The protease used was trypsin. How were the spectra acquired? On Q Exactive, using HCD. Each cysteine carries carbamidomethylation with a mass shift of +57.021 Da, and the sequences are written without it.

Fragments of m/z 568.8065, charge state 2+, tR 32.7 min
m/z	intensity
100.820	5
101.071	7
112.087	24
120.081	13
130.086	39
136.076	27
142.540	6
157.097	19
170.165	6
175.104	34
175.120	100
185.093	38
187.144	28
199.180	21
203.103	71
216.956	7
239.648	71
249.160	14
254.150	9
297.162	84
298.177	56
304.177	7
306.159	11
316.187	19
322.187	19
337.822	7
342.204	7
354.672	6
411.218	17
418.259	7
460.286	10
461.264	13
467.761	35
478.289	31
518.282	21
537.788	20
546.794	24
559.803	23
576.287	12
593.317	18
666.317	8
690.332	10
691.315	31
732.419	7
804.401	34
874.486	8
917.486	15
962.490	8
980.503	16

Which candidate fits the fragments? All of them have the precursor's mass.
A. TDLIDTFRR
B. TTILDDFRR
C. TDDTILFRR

B, namely TTILDDFRR.

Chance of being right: 0.99
Peak labels: 112.087 (imm. R-NH3), 120.081 (imm. F), 175.120 (y1), 185.093 (b2-H2O), 203.103 (b2), 297.162 (y4++), 298.177 (b3-H2O), 304.177 (FR internal), 316.187 (b3), 342.204 (ILD internal), 354.672 (y5++), 411.218 (y6++), 461.264 (y3-NH3), 467.761 (y7++), 478.289 (y3), 518.282 (y8++), 559.803 (parent-H2O++), 576.287 (y4-NH3), 593.317 (y4), 690.332 (y5-H2O), 691.315 (y5-NH3), 804.401 (y6-NH3), 917.486 (y7-NH3), 962.490 (b8)